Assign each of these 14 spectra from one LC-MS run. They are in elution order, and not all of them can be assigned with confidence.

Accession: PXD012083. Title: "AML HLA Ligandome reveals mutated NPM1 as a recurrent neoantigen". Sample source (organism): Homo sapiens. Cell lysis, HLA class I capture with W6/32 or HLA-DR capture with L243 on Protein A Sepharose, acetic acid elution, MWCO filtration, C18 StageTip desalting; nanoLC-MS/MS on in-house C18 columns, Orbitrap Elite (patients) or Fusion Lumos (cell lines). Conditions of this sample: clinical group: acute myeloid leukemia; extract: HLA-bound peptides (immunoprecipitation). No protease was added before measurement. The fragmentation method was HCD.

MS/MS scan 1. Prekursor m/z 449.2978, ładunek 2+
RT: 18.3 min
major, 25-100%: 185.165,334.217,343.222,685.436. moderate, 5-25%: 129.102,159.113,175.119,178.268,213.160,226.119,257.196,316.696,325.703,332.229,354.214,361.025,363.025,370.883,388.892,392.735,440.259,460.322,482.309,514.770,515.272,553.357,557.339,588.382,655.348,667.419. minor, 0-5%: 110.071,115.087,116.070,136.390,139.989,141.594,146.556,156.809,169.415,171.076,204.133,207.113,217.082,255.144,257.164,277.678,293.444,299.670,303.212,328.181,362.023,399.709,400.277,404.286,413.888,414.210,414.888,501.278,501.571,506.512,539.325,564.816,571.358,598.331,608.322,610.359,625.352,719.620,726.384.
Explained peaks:
- 204.133: y2 +GK
- 332.229: y3 +K
- 460.322: y4 +K
- 588.382: y5 +Q
- 685.436: y6 +P
- 343.222: y6²⁺
- 213.160: b2 +VI
- 129.102: y1-H2O
- 571.358: y5-NH3
- 185.165: a2
- 226.119: internal PQ
- 257.196: internal KK
- 354.214: internal PQK
- 482.309: internal PQKK
Proposed peptide: VIPQKKGK, probable
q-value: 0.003
Protein match: Nucleolin (NCL, P19338)

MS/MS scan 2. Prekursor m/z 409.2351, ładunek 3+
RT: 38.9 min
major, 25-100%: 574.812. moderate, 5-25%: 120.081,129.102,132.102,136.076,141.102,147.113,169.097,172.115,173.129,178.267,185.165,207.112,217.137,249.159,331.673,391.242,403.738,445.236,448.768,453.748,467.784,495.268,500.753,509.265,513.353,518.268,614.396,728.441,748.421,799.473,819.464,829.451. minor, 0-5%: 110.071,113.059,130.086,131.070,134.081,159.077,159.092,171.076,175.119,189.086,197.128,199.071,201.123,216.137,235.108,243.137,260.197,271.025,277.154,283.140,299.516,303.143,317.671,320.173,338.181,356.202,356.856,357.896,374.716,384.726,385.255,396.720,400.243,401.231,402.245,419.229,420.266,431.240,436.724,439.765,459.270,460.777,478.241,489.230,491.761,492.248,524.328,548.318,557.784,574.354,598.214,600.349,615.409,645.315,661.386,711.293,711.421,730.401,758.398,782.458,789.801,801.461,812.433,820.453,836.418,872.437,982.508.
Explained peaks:
- 147.113: y1 +K
- 513.353: y4 +PLR
- 614.396: y5 +T
- 728.441: y6 +N
- 799.473: y7 +A
- 400.243: y7²⁺
- 448.768: y8²⁺ +P
- 299.516: y8³⁺
- 129.102: y1-H2O
- 130.086: y1-NH3
- 711.421: y6-NH3
- 782.458: y7-NH3
- 391.242: y7-H2O²⁺
- 439.765: y8-H2O²⁺
- 199.071: b2-H2O
- 189.086: a2
Proposed peptide: ESLPANTPLRK, confident
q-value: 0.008
Protein match: Cell division cycle-associated protein 2 (CDCA2, Q69YH5)

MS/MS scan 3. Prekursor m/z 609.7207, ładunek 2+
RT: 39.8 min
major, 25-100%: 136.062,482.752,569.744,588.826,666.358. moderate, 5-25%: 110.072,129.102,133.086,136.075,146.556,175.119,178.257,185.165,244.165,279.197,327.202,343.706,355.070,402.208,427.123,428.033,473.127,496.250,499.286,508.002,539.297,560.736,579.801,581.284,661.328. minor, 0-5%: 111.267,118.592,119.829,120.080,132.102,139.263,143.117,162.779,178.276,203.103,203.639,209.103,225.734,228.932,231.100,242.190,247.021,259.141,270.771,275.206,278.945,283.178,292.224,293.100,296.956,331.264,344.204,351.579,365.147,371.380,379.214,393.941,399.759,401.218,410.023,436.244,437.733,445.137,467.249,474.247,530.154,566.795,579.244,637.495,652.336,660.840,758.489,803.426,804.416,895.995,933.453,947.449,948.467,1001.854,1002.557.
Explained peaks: none made
Proposed peptide: unknown

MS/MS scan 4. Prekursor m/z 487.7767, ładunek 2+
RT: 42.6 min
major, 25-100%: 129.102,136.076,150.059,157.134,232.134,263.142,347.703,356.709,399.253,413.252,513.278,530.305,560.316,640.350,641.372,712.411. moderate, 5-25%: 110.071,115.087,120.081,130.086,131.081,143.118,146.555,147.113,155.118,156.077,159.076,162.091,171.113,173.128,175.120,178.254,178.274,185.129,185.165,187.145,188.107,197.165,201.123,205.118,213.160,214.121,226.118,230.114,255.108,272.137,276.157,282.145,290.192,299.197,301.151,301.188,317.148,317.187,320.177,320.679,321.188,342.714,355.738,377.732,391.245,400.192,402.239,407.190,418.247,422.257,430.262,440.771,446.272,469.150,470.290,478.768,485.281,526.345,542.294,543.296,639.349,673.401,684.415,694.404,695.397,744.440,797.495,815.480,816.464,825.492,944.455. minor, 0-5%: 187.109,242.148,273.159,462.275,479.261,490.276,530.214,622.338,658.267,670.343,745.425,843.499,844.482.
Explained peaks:
- 150.059: y1 +M
- 263.142: y2 +I
- 462.275: y4 +KA
- 430.262: y7²⁺ +RQI
- 272.137: b2 +DR
- 400.192: b3 +Q
- 513.278: b4 +I
- 641.372: b5 +K
- 321.188: b5²⁺
- 712.411: b6 +A
- 356.709: b6²⁺
- 825.492: b7 +I
- 413.252: b7²⁺
- 255.108: b2-NH3
- 694.404: b6-H2O
- 347.703: b6-H2O²⁺
- 485.281: a4
- 684.415: a6
- 797.495: a7
- 478.768: prec-H2O²⁺
- 479.261: prec-NH3²⁺
- 526.345: internal RQIK
Proposed peptide: DRQIKAIM, probable
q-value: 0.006
Protein match: Pericentriolar material 1 protein (PCM1, Q15154)

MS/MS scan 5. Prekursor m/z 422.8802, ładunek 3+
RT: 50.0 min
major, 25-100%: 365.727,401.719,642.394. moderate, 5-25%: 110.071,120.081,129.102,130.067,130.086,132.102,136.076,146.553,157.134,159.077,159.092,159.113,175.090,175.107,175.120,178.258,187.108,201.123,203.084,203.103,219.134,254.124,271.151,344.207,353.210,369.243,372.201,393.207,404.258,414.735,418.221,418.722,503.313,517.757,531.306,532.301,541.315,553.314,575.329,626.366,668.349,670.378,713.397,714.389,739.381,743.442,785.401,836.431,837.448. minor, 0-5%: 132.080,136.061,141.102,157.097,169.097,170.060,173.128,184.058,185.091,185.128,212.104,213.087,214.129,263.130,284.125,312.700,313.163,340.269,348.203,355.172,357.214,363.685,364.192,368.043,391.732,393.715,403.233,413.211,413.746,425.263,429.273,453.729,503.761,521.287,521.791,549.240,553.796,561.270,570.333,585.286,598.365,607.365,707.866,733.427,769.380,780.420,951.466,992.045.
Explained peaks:
- 175.120: y1 +R
- 425.263: y3 +HL
- 553.314: y4 +Q
- 668.349: y5 +D
- 739.381: y6 +A
- 836.431: y7 +P
- 418.722: y7²⁺
- 951.466: y8 +D
- 203.084: b2 +MA
- 175.090: a2
- 110.071: imm(H)
Proposed peptide: MALDPADQHLR, probable
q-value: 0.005
Protein match: COX assembly mitochondrial protein homolog (CMC1, Q7Z7K0)

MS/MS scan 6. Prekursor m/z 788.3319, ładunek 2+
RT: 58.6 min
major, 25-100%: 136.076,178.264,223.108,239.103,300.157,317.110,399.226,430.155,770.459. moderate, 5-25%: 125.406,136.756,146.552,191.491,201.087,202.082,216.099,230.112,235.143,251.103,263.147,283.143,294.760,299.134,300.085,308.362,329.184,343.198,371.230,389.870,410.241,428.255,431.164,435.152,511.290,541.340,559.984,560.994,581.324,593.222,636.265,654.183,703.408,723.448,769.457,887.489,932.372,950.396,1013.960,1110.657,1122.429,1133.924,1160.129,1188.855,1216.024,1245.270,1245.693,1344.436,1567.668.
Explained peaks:
- 239.103: y2 +YG
- 201.087: b2 +[+42.0106]-AS
- 430.155: b4 +ND
- 593.222: b5 +Y
- 950.396: b8 +TQQ
- 932.372: b8-H2O
- 317.110: internal SND
- 136.076: imm(Y)
Proposed peptide: [+42.0106]-ASNDYTQQATQSYG, probable
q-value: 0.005
Protein match: RNA-binding protein FUS (FUS, P35637)

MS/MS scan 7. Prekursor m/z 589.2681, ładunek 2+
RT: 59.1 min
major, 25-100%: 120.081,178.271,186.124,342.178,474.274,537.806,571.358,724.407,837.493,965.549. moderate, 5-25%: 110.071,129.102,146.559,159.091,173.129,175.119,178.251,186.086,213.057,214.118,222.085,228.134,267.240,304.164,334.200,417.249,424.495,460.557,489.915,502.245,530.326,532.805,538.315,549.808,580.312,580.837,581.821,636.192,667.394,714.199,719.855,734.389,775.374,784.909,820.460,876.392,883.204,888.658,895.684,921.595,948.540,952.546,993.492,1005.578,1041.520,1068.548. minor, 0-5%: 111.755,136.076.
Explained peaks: none made
Proposed peptide: not identified
Some peaks fit a peptide that may have been co-isolated: NVQLGHILER, 2+, precursor 589.84. Ions: y1 175.119, b2 214.118, y2 304.164, b3 342.178, y4 530.326, y6 724.407, y7 837.493, y8 965.549

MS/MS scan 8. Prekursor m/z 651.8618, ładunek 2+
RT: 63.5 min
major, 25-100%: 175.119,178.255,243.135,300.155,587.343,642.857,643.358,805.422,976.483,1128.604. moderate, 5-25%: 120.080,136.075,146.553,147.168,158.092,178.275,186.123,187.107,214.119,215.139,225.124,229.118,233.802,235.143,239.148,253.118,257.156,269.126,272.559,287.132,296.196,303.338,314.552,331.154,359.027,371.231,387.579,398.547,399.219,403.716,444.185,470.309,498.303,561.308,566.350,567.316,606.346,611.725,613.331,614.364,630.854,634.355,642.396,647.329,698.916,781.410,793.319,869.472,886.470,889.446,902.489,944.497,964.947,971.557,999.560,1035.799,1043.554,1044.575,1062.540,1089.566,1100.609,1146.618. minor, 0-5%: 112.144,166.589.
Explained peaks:
- 175.119: y1 +R
- 561.308: y5
- 805.422: y7 +PF
- 587.343: y10²⁺ +LVR
- 243.135: b2 +EL
- 498.303: b4 +VR
- 886.470: b8
- 999.560: b9 +L
- 1128.604: b10 +E
- 158.092: y1-NH3
- 287.132: y2-NH3
- 944.497: y8-NH3
- 1043.554: y9-NH3
- 225.124: b2-H2O
- 215.139: a2
- 470.309: a4
- 1100.609: a10
- 642.857: prec-H2O²⁺
- 643.358: prec-NH3²⁺
- 120.080: imm(F)
Proposed peptide: ELVRPFGSLER, probable
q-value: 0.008
Protein match: Ribonucleoprotein PTB-binding 1 (RAVER1, Q8IY67)

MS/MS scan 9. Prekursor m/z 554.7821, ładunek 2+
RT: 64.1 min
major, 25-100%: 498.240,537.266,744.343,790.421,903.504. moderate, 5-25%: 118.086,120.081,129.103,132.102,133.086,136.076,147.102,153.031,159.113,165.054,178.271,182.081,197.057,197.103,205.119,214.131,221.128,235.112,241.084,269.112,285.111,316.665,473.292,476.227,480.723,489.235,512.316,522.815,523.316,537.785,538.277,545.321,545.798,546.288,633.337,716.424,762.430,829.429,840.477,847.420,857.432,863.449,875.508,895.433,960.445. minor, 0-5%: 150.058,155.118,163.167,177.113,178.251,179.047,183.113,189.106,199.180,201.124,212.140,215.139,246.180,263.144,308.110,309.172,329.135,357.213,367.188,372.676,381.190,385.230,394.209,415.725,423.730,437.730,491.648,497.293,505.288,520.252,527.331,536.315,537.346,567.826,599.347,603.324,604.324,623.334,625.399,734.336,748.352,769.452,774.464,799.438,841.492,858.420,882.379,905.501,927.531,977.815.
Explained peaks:
- 132.102: y1 +L
- 235.112: y2 +C
- 633.337: y5 +REI
- 748.352: y6 +D
- 895.433: y7 +F
- 214.131: b2 +GR
- 476.227: b4 +FD
- 316.665: b5²⁺ +R
- 381.190: b6²⁺ +E
- 437.730: b7²⁺ +I
- 489.235: b8²⁺ +C
- 197.103: b2-NH3
- 744.343: b6-NH3
- 372.676: b6-NH3²⁺
- 857.432: b7-NH3
- 960.445: b8-NH3
- 480.723: b8-NH3²⁺
- 120.081: imm(F)
Proposed peptide: GRFDREICL, confident
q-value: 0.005
Protein match: Nuclear valosin-containing protein-like (NVL, O15381)

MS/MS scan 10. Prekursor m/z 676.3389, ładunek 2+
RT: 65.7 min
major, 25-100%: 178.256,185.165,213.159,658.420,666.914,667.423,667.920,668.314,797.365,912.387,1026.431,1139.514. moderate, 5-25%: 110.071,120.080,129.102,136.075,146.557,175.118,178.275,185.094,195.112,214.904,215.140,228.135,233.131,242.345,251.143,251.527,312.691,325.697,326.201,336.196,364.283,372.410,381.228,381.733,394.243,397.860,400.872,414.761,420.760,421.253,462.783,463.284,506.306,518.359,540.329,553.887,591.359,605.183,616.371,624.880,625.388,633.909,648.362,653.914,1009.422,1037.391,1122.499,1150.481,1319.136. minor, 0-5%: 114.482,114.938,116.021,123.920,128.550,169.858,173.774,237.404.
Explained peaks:
- 175.118: y1 +R
- 668.314: y5
- 797.365: y6 +E
- 912.387: y7 +D
- 1026.431: y8 +N
- 1139.514: y9 +I
- 213.159: b2 +LV
- 1122.499: y9-NH3
- 185.165: a2
- 136.075: imm(Y)
Proposed peptide: LVINDECYQVR, confident
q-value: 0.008
Protein match: Sister chromatid cohesion protein PDS5 homolog A (PDS5A, Q29RF7)

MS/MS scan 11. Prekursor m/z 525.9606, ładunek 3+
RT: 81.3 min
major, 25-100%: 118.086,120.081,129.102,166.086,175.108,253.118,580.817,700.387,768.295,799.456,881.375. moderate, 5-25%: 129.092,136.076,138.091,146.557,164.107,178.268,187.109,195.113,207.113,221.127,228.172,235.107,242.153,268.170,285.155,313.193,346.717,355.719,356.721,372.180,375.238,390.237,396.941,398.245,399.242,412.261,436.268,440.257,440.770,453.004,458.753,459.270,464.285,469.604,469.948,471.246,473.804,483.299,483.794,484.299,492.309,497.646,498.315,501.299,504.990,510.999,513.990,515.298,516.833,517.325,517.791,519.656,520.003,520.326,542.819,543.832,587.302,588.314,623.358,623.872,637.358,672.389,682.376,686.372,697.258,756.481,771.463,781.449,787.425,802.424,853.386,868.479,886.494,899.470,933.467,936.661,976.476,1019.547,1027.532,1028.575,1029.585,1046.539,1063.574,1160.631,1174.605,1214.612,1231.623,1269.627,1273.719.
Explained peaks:
- 118.086: y1 +V
- 175.108: y2 +G
- 228.172: b2 +VK
- 375.238: b3 +F
- 458.753: b9²⁺
- 1029.585: b10 +L
- 515.298: b10²⁺
- 1160.631: b11 +M
- 580.817: b11²⁺
- 1273.719: b12 +L
- 637.358: b12²⁺
- 285.155: y3-H2O
- 899.470: b9-NH3
- 120.081: imm(F)
Proposed peptide: VKFGADARALMLQGV, confident
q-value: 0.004
Protein match: 60 kDa heat shock protein, mitochondrial (HSPD1, P10809)

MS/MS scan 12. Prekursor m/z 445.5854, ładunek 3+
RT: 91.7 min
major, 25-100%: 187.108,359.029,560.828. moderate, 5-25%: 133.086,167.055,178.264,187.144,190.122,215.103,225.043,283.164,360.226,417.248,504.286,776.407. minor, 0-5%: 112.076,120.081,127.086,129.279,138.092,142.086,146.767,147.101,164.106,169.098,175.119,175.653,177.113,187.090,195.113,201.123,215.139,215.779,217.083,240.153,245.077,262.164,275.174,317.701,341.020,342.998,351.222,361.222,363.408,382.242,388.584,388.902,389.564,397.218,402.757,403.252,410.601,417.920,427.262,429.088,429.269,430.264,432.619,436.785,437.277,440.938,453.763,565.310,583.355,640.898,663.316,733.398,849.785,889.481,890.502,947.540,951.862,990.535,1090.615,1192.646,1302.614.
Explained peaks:
- 175.119: y1 +R
- 283.164: y4²⁺ +RSF
- 397.218: y6²⁺ +ID
- 453.763: y7²⁺ +I
- 504.286: y8²⁺ +T
- 560.828: y9²⁺ +I
- 215.103: b2 +DV
- 663.316: y5-NH3
- 776.407: y6-NH3
- 990.535: y8-NH3
- 187.108: a2
- 120.081: imm(F)
Proposed peptide: DVITIIDRSFR, confident
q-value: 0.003
Protein match: Proliferation marker protein Ki-67 (MKI67, P46013)

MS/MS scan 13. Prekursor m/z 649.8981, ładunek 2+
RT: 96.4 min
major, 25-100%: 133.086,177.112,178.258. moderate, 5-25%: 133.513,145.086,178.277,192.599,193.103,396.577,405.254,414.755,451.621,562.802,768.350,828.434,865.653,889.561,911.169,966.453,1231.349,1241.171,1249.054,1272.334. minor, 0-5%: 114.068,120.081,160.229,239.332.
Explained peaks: none made
Proposed peptide: no reliable match

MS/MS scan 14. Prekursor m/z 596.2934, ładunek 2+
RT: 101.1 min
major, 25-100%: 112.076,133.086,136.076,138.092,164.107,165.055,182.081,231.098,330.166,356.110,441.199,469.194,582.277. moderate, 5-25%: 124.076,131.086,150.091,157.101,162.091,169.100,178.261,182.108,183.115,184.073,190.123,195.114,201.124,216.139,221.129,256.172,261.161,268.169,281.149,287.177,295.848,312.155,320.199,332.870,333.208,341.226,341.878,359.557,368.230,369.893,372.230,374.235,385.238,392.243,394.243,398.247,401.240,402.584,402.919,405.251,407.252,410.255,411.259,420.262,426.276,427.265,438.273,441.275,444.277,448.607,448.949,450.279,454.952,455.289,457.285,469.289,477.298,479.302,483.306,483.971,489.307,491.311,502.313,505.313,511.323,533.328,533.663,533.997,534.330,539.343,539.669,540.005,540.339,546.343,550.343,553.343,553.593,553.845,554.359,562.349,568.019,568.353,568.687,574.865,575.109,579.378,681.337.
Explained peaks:
- 182.081: y1 +Y
- 281.149: y2 +V
- 356.110: b3 +[-17.0265]-QDE
- 469.194: b4 +L
- 582.277: b5 +L
- 441.199: a4
- 312.155: internal VTE-H2O
- 330.166: internal VTE
- 455.289: internal ELLV
- 136.076: imm(Y)
Proposed peptide: [-17.0265]-QDELLVTEVY, probable
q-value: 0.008
Protein match: Centrosomal protein of 192 kDa (CEP192, Q8TEP8)